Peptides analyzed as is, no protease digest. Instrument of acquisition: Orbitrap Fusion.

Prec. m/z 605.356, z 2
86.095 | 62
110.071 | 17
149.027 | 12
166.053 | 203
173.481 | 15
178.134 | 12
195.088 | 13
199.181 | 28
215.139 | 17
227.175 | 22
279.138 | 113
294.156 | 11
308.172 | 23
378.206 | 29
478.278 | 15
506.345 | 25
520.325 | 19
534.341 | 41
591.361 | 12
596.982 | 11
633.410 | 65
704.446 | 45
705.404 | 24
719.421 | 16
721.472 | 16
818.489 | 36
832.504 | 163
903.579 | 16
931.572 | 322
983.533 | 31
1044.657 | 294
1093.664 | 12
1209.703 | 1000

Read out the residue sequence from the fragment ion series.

Neutral precursor mass: 1208.697 Da, from m/z 605.356 at charge 2+.

We read the y series from the C-terminus, starting from water plus a proton (19.018):
y1 166.053: +147.035 = M(+15.99)
y2 279.138: +113.085 = L/I
y3 378.206: +99.068 = V
y ion 983.533: +605.327 = an open gap
Last y ion to whole peptide (MH+): 226.17 = a gap consistent with L/I + L/I

b ladder, read from the N-terminal end, beginning with a proton (1.007):
b2 227.175: +226.168 = a gap consistent with L/I + L/I
b ion 534.341: +307.166 = an open gap
b ion 633.410: +99.069 = V
b ion 704.446: +71.036 = A
b ion 832.504: +128.058 = Q
b ion 931.572: +99.068 = V
b ion 1044.657: +113.085 = L/I
MH+ minus water minus the last b ion: 147.04 = M(+15.99)

Putting the steps together: <226.168><307.166>VAQVLM(+15.99). This is not a full sequence. L is written for L/I.

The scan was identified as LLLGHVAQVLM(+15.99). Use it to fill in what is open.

226.168 = LL (calculated 226.168)
307.166 = LGH (calculated 307.164)
The peptide's calculated mass is 1208.695 Da.

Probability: 0.99
Matched peaks:
m/z 1209.70: precursor
m/z 931.57: b9
m/z 1044.66: b10
m/z 166.05: y1
m/z 832.50: b8
m/z 279.14: y2
m/z 633.41: b6
m/z 86.10: immonium L/I
m/z 704.45: b7
m/z 534.34: b5
m/z 983.53: y9
m/z 378.21: y3
m/z 199.18: a2
m/z 506.35: a5
m/z 308.17: int. LGH
m/z 227.18: b2
m/z 215.14: y2-CH4SO
m/z 110.07: immonium H
m/z 903.58: a9
m/z 195.09: int. GH
m/z 294.16: int. GHV